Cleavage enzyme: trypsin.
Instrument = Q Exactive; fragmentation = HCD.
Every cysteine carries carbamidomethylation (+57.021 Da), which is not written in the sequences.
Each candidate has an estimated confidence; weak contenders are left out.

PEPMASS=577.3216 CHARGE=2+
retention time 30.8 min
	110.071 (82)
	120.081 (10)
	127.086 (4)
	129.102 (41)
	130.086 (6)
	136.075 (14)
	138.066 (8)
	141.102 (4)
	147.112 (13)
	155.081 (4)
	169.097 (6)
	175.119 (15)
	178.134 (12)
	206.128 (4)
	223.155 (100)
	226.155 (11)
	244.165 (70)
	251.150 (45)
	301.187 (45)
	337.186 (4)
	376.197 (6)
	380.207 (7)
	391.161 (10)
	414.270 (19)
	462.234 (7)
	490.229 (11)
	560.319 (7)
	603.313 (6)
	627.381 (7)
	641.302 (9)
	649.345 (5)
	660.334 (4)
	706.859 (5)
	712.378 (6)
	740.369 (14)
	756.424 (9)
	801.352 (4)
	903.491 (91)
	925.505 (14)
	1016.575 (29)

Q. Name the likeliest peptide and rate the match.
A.
* HIFENVIGPK, 0.99

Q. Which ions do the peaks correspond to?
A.
110.071	Imm-H
120.081	Imm-F
127.086	internal GP-28
129.102	y1-18
130.086	y1-17
147.112	y1
155.081	internal GP
223.155	a2
226.155	y2-18
244.165	y2
251.150	b2
301.187	y3
380.207	b3-18
391.161	internal FEN
414.270	y4
490.229	internal FENV
627.381	y6
641.302	b5
712.378	a6
740.369	b6
756.424	y7
903.491	y8
1016.575	y9

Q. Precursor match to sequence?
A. The expected m/z is 577.3218, making the error -0.4 ppm.

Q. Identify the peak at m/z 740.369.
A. What appears at m/z 740.369 is b6, namely the first 6 residues (HIFENV), charge 1+.

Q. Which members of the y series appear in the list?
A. y1, y2, y3, y4, y6, y7, y8 and y9.

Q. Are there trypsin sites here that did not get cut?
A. No, none.